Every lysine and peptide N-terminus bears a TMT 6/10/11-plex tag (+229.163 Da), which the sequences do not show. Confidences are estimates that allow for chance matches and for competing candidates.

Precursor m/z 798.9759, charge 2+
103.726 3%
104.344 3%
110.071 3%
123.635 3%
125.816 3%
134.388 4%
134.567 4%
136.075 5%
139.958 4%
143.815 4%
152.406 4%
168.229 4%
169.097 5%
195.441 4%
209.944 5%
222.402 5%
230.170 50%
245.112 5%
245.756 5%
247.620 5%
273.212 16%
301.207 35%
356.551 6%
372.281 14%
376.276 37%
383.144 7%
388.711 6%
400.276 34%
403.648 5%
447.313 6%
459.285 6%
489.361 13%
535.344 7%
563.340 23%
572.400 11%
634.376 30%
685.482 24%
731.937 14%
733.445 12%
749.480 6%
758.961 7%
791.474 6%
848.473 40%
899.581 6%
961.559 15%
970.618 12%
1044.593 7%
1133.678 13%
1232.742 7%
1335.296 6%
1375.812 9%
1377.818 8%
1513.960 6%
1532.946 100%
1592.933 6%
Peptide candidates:
1) AVYAVDLM[Oxidation]LK (firm)
Mods: oxidation on M8; Formula: C68[13C]8H127N13[15N]2O19S; Calculated monoisotopic mass: 1595.9362 Da; Share of listed intensity explained: 61%; Bond coverage: 9 of 9; Measured neutral mass: 1595.937 Da
Identified fragments:
103.726 3% <unknown>
104.344 3% <unknown>
110.071 3% <unknown>
123.635 3% <unknown>
125.816 3% <unknown>
134.388 4% <unknown>
134.567 4% <unknown>
136.075 5% <Y immonium>
139.958 4% <unknown>
143.815 4% <unknown>
152.406 4% <unknown>
168.229 4% <unknown>
169.097 5% <unknown>
195.441 4% <unknown>
209.944 5% <unknown>
222.402 5% <unknown>
230.170 50% <whole tag>
245.112 5% <unknown>
245.756 5% <unknown>
247.620 5% <unknown>
273.212 16% <a1>
301.207 35% <b1>
356.551 6% <unknown>
372.281 14% <a2>
376.276 37% <y1>
383.144 7% <unknown>
388.711 6% <unknown>
400.276 34% <b2>
403.648 5% <unknown>
447.313 6% <unknown>
459.285 6% <unknown>
489.361 13% <y2>
535.344 7% <a3>
563.340 23% <b3>
572.400 11% <y3-CH4SO>
634.376 30% <b4>
685.482 24% <y4-CH4SO>
731.937 14% <unknown>
733.445 12% <b5>
749.480 6% <y4>
758.961 7% <unknown>
791.474 6% <unknown>
848.473 40% <b6>
899.581 6% <y6-CH4SO>
961.559 15% <b7>
970.618 12% <y7-CH4SO>
1044.593 7% <b8-CH4SO>
1133.678 13% <y8-CH4SO>
1232.742 7% <y9-CH4SO>
1335.296 6% <unknown>
1375.812 9% <unknown>
1377.818 8% <unknown>
1513.960 6% <unknown>
1532.946 100% <unknown>
1592.933 6% <unknown>

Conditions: Origin (species): Canis lupus familiaris. Experimental condition: strain: MDCK-II. The digesting enzyme was trypsin. MS used: Orbitrap Fusion Lumos.